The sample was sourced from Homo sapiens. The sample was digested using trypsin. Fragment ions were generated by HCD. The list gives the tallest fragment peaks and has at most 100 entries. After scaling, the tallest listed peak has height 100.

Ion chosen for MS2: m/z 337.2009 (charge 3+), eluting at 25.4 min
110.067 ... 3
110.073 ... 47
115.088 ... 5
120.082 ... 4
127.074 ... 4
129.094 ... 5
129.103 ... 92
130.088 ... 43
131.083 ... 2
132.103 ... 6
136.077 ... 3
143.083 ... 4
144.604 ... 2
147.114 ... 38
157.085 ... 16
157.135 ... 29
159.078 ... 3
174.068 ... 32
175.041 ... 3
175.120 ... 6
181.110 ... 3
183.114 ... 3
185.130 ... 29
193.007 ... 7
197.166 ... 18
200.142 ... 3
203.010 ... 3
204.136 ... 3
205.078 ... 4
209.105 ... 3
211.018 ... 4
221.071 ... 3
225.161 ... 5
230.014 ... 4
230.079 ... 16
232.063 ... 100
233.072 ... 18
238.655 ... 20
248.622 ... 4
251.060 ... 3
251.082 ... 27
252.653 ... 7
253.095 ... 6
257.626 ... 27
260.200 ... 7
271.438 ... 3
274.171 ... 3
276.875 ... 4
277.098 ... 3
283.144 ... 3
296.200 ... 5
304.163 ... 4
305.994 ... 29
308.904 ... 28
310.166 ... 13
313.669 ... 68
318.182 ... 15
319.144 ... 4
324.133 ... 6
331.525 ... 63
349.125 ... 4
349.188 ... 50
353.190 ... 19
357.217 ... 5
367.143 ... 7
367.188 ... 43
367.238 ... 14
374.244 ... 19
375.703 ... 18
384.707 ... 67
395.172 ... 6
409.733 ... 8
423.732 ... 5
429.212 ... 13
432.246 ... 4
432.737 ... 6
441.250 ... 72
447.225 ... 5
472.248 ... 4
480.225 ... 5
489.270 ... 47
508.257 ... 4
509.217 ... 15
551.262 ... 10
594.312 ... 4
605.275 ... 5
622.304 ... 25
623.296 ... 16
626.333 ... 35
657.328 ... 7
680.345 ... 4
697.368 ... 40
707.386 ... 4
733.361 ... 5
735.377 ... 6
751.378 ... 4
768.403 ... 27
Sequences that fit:
- KLAAHDNLK (99%)
Modified residues: none
Monoisotopic mass: 1008.5716 Da
Protein match: Fatty acid-binding protein, intestinal (FABP2, P12104)
Location: 30-38
Protein's organism: Homo sapiens
Measured neutral mass: 1008.581 Da
Stretches of unproven order: none
Labelled peaks: y1 (147.114), y2 (260.200), y3 (374.244), y4 (489.270), y5 (626.333), y5 2+ (313.669), y6 (697.368), y6 2+ (349.188), y7 (768.403), y7 2+ (384.707), y8 2+ (441.250), b7 2+ (375.703), b8 2+ (432.246), y1-H2O (129.103), y1-NH3 (130.088), y3-NH3 (357.217), y4-NH3 (472.248), y6-NH3 (680.345), y7-NH3 (751.378), y8-NH3 2+ (432.737), b2-NH3 (225.161), b3-NH3 (296.200), b4-NH3 (367.238), b5-NH3 2+ (252.653), b6-NH3 2+ (310.166), b7-NH3 2+ (367.188), b8-NH3 2+ (423.732), precursor-NH3 3+ (331.525), internal AA-CO (115.088), internal AA (143.083), internal LA-CO (157.135), internal AH-CO (181.110), internal LA (185.130), internal AH (209.105), internal DN (230.079), internal HD (253.095), internal AHD (324.133), internal AAHD (395.172), internal HDNL (480.225), H immonium (110.073)